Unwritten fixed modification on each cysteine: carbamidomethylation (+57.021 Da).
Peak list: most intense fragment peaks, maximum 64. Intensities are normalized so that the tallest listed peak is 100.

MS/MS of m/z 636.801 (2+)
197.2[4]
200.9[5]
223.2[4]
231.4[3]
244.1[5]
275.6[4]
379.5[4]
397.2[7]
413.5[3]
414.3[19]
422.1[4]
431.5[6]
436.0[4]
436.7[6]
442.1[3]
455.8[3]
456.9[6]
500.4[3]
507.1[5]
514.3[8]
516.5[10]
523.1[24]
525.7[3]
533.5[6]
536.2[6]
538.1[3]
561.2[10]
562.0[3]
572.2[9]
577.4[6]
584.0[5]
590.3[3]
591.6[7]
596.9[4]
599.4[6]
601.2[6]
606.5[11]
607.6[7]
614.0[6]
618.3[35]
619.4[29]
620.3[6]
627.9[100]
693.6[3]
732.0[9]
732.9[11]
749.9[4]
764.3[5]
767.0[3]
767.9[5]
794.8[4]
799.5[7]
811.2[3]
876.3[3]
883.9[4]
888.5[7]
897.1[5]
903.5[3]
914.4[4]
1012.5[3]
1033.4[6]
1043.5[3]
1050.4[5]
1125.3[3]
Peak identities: 223.2 y2, 523.1 y5, 799.5 y7, 914.4 y8, 1043.5 y9, 1050.4 b9, 618.3 y6-H2O, 876.3 b8-H2O, 1033.4 b9-NH3, 627.9 prec-H2O^2
Candidates: {"QTEDYISGRFG": "99%"}
Mods: none
Elemental formula: C55H81N15O20
Calculated monoisotopic mass: 1271.5782 Da
Matched intensity: 37%
Bonds covered: 5 of 10
Source protein: Phosphate ABC transporter ATP-binding protein (PhoT family) (C8U37_106144, A0A2T5IMF9)

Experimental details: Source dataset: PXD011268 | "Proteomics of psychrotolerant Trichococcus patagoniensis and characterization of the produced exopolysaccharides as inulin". Sampled organism(s): Trichococcus patagoniensis. Experimental condition: strain: DSM 18806T; material: cells; treatment: growth at 30 °C; extract: French press lysate, in-gel tryptic digest; fraction: gel slice c. Cleaved with trypsin. Fragment spectra were generated by CID and measured on LTQ Orbitrap. MS2 resolution: low (0.5 m/z tolerance).